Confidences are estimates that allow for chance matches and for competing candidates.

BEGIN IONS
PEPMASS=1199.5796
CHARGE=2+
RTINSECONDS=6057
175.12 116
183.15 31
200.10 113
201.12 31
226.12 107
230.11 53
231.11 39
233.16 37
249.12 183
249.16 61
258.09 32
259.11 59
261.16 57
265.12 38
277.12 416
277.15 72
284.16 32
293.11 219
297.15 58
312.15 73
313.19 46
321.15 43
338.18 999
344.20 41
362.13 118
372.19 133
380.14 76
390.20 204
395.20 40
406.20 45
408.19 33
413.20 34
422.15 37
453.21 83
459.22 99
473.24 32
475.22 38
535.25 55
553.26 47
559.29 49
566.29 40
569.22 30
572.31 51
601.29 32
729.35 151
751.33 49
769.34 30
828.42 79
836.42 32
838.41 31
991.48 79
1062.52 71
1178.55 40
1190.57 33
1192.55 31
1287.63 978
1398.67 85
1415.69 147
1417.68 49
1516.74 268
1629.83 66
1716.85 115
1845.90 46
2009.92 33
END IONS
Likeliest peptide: EFIYESLTQPQAYVYLDYR, probability 99%
Precursor mass error: -3.4 ppm
Explained intensity: 83%
Bond coverage: 16 of 18
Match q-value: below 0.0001
Protein match: Putative Cytochrome c (NITMOv2_0738, A0A0K2G8I9)
Residues: 115-133
Species: Nitrospira moscoviensis
Fragment annotation:
175.12,y1
200.10,int QA
201.12,int SL
226.12,int QP
230.11,int TQ
249.12,a2
249.16,int IY-CO
259.11,b2-H2O
265.12,int YE-CO
277.12,b2
277.15,int IY
293.11,int YE
297.15,int PQA
321.15,y2-NH3
338.18,y2
362.13,int YES-H2O
372.19,b3-H2O
380.14,int YES
390.20,b3
453.21,y3
535.25,b4-H2O
553.26,b4
559.29,int PQAYV
566.29,y4
729.35,y5
751.33,b6-H2O
769.34,b6
828.42,y6
991.48,y7
1062.52,y8
1287.63,y10
1398.67,y11-NH3
1415.69,y11
1516.74,y12
1629.83,y13
1716.85,y14
1845.90,y15

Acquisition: Organism: Nitrospira moscoviensis. Experimental condition: run type: fraction series; strain: M-1; genome: NZ_CP011801.1; material: cells; medium: NOB mineral salts medium with nitrite; setting: membrane bioreactor, steady state; extract: soluble protein fraction, high pH reversed-phase fractionated; fraction: high pH fraction 6. The digesting enzyme was trypsin. The peptides were measured on Q Exactive.